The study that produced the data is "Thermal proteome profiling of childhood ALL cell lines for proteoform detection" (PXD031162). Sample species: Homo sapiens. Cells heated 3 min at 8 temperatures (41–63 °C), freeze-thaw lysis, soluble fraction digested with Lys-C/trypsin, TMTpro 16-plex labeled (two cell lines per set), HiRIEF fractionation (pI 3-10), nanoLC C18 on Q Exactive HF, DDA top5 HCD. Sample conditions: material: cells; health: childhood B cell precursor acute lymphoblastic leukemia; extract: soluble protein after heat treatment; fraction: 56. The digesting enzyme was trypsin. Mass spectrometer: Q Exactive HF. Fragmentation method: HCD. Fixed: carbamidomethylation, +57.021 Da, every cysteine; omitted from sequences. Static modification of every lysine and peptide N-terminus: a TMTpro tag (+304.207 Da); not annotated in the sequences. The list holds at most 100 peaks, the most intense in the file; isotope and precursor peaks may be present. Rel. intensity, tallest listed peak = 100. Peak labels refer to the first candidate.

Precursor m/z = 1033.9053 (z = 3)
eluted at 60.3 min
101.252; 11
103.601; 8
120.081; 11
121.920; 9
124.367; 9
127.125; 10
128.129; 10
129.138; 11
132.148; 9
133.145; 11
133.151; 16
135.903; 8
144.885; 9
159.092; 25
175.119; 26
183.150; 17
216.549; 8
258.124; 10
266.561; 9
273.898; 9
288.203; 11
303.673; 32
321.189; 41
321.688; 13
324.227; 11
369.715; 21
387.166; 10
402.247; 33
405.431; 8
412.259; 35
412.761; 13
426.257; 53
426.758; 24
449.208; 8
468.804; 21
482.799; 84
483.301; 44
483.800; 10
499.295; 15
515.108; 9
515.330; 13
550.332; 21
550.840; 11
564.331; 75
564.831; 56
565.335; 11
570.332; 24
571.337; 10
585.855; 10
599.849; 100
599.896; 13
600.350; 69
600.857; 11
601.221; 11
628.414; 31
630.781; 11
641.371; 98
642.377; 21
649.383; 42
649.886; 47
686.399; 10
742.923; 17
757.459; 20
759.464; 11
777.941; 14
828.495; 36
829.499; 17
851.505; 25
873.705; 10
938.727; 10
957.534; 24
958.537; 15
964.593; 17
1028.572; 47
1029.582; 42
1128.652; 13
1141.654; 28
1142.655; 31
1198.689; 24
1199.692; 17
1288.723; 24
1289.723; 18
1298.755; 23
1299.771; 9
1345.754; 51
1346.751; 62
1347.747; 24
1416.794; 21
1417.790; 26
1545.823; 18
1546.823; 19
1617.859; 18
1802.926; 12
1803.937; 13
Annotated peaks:
y1 +R	175.119
y2 +L	288.203
y3 +N	402.247
y4 +L	515.330
y5 +L	628.414
y6 +E	757.459
y7 +A	828.495
y8 +E	957.534
y9 +A	1028.572
y10 +L	1141.654
y11 +F	1288.723
y12 +G	1345.754
y13 +A	1416.794
y14 +E	1545.823
b2 +GH	499.295
b3 +A	570.332
b4 +A	641.371
b4++	321.189
b5++ +P	369.715
b6 +I	851.505
b6++	426.257
b7 +L	964.593
b7++	482.799
b8++ +Y	564.331
b9 +A	1198.689
b9++	599.849
b10++ +V	649.383
b12++ +WA	777.941
internal WA	258.124
internal PIL	324.227
internal WAE	387.166
imm. F	120.081
imm. W	159.092
tag reporter	127.125
tag reporter	128.129
tag reporter	129.138
tag reporter	132.148
tag reporter	133.145
tag reporter	133.151
b4++ iso1	321.688
b6++ iso1	426.758
b7++ iso1	483.301
b7++ iso2	483.800
b8++ iso1	564.831
b8++ iso2	565.335
b3 iso1	571.337
b9++ iso1	600.350
b9++ iso2	600.857
b4 iso1	642.377
b10++ iso1	649.886
y7 iso1	829.499
y8 iso1	958.537
y9 iso1	1029.582
y10 iso1	1142.655
b9 iso1	1199.692
y11 iso1	1289.723
y12 iso1	1346.751
y12 iso2	1347.747
y13 iso1	1417.790
y14 iso1	1546.823
First choice: GHAAPILYAVWAEAGFLAEAELLNLR
Posterior probability: 99%
Modified residues: only the fixed ones; Chemical formula: C139[13C]7H224N34[15N]2O38; Calculated monoisotopic mass: 3098.6878 Da; Precursor error: +2.0 ppm; Share of listed intensity explained: 80%; Bond coverage: 23 of 25; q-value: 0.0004; From protein: Transketolase (TKT, P29401); Protein positions: 76-101; Order taken from the database: G1-H2, W11-A12